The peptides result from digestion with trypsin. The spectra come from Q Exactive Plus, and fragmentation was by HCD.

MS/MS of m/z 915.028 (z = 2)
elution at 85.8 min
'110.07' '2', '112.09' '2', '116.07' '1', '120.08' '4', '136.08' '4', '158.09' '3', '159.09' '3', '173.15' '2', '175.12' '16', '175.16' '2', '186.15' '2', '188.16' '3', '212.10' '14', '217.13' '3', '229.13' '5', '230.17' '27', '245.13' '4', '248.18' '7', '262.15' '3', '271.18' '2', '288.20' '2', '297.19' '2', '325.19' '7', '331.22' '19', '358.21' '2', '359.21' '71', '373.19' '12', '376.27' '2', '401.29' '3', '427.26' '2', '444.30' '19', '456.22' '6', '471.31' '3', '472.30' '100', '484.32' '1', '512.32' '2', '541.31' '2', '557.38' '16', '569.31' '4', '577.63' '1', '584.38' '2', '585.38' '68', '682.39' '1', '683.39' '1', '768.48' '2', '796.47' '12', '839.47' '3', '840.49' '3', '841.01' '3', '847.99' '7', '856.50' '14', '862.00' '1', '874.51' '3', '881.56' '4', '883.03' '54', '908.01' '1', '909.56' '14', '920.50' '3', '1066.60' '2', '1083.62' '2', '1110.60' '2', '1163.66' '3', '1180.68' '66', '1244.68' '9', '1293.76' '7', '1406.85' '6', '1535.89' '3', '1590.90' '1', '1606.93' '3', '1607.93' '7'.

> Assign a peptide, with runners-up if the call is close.
[TMT6plex]-ELIPNIPFQM[Oxidation]LLR [0.99]

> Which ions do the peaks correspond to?
immonium R-NH3 (112.09) | immonium F (120.08) | y1-NH3 (158.09) | y1 (175.12) | internal PN (212.10) | internal PF-CO (217.13) | intact tag (230.17) | internal PF (245.13) | y2-NH3 (271.18) | y2 (288.20) | internal IPN (325.19) | a1 (331.22) | internal IPF (358.21) | b1 (359.21) | internal PFQ (373.19) | y3 (401.29) | a2 (444.30) | b2 (472.30) | y4-CH4SO (484.32) | a3 (557.38) | internal PNIPF (569.31) | b3 (585.38) | a5 (768.48) | b5 (796.47) | y7-CH4SO (856.50) | a6 (881.56) | parent-CH4SO(2+) (883.03) | b6 (909.56) | y7 (920.50) | y9-CH4SO (1083.62) | y10-CH4SO (1180.68) | y10 (1244.68) | y11-CH4SO (1293.76) | y12-CH4SO (1406.85)

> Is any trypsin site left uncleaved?
Missed sites: 0.

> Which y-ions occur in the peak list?
y1, y2, y3, y7 and y10.